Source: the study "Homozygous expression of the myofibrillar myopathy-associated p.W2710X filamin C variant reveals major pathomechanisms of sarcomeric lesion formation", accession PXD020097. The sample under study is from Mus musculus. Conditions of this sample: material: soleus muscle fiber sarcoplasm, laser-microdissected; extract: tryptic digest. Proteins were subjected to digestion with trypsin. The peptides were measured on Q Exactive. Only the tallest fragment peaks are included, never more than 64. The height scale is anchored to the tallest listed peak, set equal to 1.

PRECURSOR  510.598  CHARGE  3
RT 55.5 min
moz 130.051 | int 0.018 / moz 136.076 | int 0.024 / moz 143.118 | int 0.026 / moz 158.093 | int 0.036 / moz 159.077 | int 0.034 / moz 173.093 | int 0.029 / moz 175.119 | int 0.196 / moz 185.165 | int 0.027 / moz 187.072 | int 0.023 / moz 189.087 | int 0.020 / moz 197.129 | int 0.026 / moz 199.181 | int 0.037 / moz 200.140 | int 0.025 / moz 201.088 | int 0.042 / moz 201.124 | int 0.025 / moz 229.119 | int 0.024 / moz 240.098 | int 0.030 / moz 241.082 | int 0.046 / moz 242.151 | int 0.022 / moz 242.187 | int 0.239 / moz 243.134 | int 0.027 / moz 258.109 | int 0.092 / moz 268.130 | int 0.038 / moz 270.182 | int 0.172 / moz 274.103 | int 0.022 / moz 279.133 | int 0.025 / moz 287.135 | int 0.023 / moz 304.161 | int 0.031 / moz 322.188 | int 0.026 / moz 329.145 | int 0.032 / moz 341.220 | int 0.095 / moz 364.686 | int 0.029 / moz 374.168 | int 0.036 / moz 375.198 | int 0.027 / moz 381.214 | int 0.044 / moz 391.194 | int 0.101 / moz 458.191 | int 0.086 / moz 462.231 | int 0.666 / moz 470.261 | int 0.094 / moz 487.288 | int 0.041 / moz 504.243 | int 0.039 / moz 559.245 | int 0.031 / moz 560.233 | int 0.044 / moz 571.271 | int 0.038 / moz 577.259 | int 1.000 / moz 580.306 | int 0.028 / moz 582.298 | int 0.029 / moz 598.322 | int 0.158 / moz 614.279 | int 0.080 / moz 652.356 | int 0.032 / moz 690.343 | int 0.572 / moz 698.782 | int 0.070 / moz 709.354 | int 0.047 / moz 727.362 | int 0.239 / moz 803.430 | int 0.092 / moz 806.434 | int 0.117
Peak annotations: 175.119 y_1 +R; 304.161 y_2 +E; 391.194 y_3 +S; 462.231 y_4 +A; 577.259 y_5 +D; 690.343 y_6 +L; 803.430 y_7 +L; 270.182 b_2 +K[Formyl]I; 341.220 b_3 +A; 470.261 b_4 +E; 598.322 b_5 +Q; 727.362 b_6 +E; 158.093 y_1-NH3; 287.135 y_2-NH3; 374.168 y_3-NH3; 559.245 y_5-H2O; 560.233 y_5-NH3; 580.306 b_5-H2O; 709.354 b_6-H2O; 242.187 a_2; 159.077 int AS; 173.093 int AE-CO; 187.072 int DA; 201.088 int AE; 201.124 int LD-CO; 229.119 int LD; 240.098 int EQ-H2O; 243.134 int EL; 258.109 int EQ; 274.103 int DAS; 329.145 int AEQ; 458.191 int AEQE
Proposed sequence: K[Formyl]IAEQELLDASER
Certainty: likely, 75%
Alternatives: [Formyl]-KIAEQELLDASER, unlikely, 15%